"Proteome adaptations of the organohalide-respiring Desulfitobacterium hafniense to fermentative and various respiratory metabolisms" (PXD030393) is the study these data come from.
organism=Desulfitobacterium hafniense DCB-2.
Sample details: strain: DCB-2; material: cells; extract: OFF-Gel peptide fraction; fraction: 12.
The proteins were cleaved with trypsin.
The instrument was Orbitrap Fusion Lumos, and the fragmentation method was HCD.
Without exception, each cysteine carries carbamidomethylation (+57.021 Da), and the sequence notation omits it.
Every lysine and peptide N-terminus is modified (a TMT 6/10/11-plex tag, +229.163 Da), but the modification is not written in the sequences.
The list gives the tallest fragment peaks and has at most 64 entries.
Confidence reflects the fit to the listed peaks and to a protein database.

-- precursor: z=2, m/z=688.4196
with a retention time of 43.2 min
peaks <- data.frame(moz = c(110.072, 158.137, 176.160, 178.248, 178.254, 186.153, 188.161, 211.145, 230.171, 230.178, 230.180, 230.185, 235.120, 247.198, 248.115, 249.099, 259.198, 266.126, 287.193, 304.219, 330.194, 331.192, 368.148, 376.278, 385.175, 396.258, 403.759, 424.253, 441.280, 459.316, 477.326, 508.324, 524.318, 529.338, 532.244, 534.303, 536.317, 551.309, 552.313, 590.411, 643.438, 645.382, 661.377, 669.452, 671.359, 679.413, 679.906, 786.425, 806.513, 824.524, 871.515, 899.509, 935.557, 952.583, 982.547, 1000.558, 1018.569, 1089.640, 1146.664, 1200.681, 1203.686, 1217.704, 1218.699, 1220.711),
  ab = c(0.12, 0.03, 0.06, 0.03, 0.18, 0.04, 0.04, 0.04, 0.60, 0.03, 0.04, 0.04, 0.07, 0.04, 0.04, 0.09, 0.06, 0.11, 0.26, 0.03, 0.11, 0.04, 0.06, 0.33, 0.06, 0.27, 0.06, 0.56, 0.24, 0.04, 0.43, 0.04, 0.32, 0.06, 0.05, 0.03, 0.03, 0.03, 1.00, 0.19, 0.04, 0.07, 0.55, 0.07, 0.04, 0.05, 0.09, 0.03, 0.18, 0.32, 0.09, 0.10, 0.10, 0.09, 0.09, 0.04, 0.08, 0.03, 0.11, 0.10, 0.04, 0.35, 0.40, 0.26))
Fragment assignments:
- 110.072: Imm-H
- 211.145: int PL
- 230.171: cleaved tag
- 235.120: int HP
- 259.198: a1+
- 266.126: int HQ
- 287.193: b1+
- 376.278: y1+
- 396.258: a2+
- 403.759: y5-H2O++
- 424.253: b2+
- 459.316: y2-H2O+
- 477.326: y2+
- 524.318: a3+
- 534.303: b3-H2O+
- 536.317: y7-H2O++
- 552.313: b3+
- 590.411: y3+
- 669.452: y4-H2O+
- 671.359: b4-H2O+
- 679.413: precursor-H2O++
- 679.906: precursor-NH3++
- 786.425: b5+
- 806.513: y5-H2O+
- 824.524: y5+
- 871.515: a6+
- 899.509: b6+
- 935.557: y6-NH3+
- 952.583: y6+
- 982.547: b7-H2O+
- 1000.558: b7+
- 1089.640: y7+
Peptide call: GHQHPLTK
Conf.: 0.99
Modifications: only the fixed ones; Monoisotopic mass: 1374.8138 Da; Error: +7.9 ppm; Intensity explained: 63%; Backbone bonds with an ion: 6 of 7; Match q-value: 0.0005; Source protein: Phenylalanine--tRNA ligase alpha subunit (pheS, B8G0L8); Stretches of unproven order: H4-P5